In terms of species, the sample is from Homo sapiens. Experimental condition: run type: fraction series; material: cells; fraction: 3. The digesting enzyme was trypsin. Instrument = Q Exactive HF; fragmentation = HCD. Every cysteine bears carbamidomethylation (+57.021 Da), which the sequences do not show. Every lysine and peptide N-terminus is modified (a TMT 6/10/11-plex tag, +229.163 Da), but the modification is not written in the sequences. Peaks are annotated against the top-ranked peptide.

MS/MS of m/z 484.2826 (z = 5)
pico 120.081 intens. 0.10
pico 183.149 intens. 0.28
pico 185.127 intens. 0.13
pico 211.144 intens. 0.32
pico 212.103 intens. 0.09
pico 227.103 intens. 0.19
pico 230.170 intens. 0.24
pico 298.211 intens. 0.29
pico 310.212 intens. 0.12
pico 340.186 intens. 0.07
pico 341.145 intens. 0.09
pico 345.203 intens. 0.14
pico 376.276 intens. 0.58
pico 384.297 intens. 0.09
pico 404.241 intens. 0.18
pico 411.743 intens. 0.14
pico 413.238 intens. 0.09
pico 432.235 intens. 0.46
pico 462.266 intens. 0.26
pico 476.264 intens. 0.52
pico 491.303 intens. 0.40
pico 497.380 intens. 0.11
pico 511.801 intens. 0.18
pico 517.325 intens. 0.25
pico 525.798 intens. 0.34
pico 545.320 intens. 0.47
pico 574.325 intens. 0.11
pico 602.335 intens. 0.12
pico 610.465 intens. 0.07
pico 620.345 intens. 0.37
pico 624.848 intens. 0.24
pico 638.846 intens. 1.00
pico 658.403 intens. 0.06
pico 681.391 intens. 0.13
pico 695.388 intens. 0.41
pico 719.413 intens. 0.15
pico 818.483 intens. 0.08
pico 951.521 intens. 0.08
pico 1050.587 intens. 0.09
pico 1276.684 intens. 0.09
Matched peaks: 376.276 is y1 +K; 491.303 is y2 +D; 620.345 is y3 +E; 719.413 is y4 +V; 818.483 is y5 +V; 411.743 is b5++; 951.521 is b6 +E; 476.264 is b6++; 1050.587 is b7 +V; 525.798 is b7++; 574.325 is b8++ +P; 1276.684 is b9 +E; 638.846 is b9++; 695.388 is b10++ +L; 602.335 is y3-H2O; 183.149 is int. LP-CO; 211.144 is int. LP; 227.103 is int. PE; 310.212 is int. PLV; 340.186 is int. PEL; 230.170 is intact tag
Putative IDs:
  GHRIEEVPELPLVVEDK	confident
PTMs: only the fixed ones
Chemical formula: C103[13C]8H183N25[15N]2O32
Monoisotopic mass: 2416.3732 Da
Precursor mass error: +1.4 ppm
Share of listed intensity explained: 62%
Backbone bonds with an ion: 11 of 16
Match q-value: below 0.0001
Source protein: Large ribosomal subunit protein uL4 (RPL4, P36578)
Precursor neutral mass: 2416.377 Da